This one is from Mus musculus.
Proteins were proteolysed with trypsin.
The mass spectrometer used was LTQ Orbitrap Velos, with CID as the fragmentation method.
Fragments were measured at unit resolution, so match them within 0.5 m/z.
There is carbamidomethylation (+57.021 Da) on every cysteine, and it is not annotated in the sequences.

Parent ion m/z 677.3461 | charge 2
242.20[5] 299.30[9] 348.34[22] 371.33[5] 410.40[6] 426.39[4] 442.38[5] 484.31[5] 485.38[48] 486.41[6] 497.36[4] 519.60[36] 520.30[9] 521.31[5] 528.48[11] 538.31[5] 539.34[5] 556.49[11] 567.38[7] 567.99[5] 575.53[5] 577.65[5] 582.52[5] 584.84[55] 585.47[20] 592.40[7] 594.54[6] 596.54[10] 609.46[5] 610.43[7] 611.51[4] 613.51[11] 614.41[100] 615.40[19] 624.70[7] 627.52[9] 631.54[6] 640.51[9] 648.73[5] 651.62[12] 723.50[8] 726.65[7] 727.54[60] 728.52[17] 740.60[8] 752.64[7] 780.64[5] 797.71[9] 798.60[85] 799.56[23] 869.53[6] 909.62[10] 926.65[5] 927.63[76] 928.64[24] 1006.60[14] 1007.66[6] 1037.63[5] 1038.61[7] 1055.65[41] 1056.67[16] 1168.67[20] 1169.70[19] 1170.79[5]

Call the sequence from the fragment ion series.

Neutral precursor mass: 1352.678 Da, from m/z 677.3461 at charge 2+.

Reading the y ions from the C-terminus, with water plus a proton (19.018) as the start:
y(n) 348.34: +329.32 = a stretch of undetermined residues
y(n) 485.38: +137.04 = H
y(n) 614.41: +129.03 = E
y(n) 727.54: +113.13 = L/I
y(n) 798.60: +71.06 = A
y(n) 927.63: +129.03 = E
y(n) 1055.65: +128.02 = K/Q
y(n) 1168.67: +113.02 = L/I
Interval from the last y ion to the full peptide (MH+): 185.01 = perhaps A + N, or G + K/Q (order unknown)

The b series goes from the N-terminus, and its starting value is a proton (1.007):
b(n) 299.30: +298.29 = a stretch of undetermined residues
b(n) 556.49: +257.19 = perhaps A + W, or C(+57.02) + P, or E + K/Q, or R + T (order unknown)
b(n) 627.52: +71.03 = A
b(n) 740.60: +113.08 = L/I
b(n) 869.53: +128.93 = E
b(n) 1006.60: +137.07 = H
b(n) 1169.70: +163.10 = Y
Going from the last b ion to the whole peptide (MH+ minus water): 165.97 = a stretch of undetermined residues

What the steps support is <gap 185.01>L(K/Q)EALEHY<gap 165.97>; they leave the rest open. Read L as L or I.

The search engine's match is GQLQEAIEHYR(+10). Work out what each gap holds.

The gap of 185.01 is GQ, calculated 185.080.
The gap of 165.97 is R(+10), calculated 166.109.
Peptide mass: 1352.671 Da (calculated).

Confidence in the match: 99%
Peak assignments: y4 (614.41), y6 (798.60), y7 (927.63), y5 (727.54), y9²⁺ (584.84), y3 (485.38), y8 (1055.65), y8-H2O²⁺ (519.60), y7+i (928.64), y6+i (799.56), y2 (348.34), y9 (1168.67), y4+i (615.40), b10 (1169.70), y5+i (728.52), y8+i (1056.67), b9 (1006.60), b5 (556.49), y8²⁺ or a5 (528.48), y7-H2O (909.62), b3 (299.30), b6 (627.52), b7 (740.60), b7-NH3 (723.50), b6-NH3 (610.43), y8-NH3 (1038.61), y3+i (486.41), b8 (869.53), b4-NH3 (410.40), b9+i (1007.66), y6-H2O (780.64), b5-NH3 (539.34), b5-H2O (538.31), b6-H2O (609.46), b10+i (1170.79), y8-H2O (1037.63)